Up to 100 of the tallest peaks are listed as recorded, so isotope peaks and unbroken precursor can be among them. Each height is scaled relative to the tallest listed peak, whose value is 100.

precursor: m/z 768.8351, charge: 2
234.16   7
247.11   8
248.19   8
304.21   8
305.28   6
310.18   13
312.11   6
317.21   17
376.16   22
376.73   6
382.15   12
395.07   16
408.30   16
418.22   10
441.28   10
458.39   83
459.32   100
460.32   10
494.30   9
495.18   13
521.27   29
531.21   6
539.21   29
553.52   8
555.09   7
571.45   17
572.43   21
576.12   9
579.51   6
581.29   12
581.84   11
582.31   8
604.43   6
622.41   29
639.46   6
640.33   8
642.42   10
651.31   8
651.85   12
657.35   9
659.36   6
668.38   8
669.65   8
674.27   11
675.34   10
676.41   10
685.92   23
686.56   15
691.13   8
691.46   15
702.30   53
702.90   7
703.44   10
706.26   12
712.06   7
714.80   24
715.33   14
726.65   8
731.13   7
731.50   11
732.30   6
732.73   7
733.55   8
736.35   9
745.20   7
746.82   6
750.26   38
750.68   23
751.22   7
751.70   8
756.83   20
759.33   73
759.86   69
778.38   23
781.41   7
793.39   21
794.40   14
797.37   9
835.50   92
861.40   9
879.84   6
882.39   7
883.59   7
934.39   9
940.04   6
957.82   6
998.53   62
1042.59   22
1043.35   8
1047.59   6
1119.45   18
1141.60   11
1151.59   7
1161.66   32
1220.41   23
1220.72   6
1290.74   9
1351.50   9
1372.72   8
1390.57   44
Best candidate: DMEYYGSC[Carbamidomethyl]LTAVK
Confidence in the match: near certain, 99%
PTMs: carbamidomethylation on C8
Formula: C66H101N15O23S2
Error: -5.2 ppm
Cleavages seen: 9 of 12
Taxon: Prymnesium parvum
Measured neutral mass: 1535.656 Da
Ion assignments:
- y3, 317.21
- y6, 691.46
- y7, 778.38
- y8, 835.50
- y9, 998.53
- y10, 1161.66
- y10 2+, 581.29
- y11, 1290.74
- b2, 247.11
- b3, 376.16
- b4, 539.21
- b5, 702.30
- b6, 759.33
- b9, 1119.45
- b10, 1220.41
- b12, 1390.57
- b4-H2O, 521.27
- a5, 674.27
- y4 or y8 2+, 418.22
- precursor-H2O 2+, 759.86

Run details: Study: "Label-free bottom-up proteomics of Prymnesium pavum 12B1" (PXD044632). The sample analysed here came from Prymnesium parvum. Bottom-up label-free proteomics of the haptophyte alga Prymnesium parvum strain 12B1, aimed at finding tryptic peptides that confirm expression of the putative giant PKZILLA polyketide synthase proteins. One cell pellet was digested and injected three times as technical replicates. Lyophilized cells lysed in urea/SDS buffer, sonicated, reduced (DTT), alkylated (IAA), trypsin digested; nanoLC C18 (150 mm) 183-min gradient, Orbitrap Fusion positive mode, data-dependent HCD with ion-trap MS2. Recorded for this sample: strain: 12B1; material: lyophilized cell pellet; extract: tryptic peptides (urea/SDS lysate). Protease for the digest: trypsin. Fragmentation by CID; spectra measured on Orbitrap Fusion. Low-resolution MS/MS; allow 0.5 m/z on fragment masses.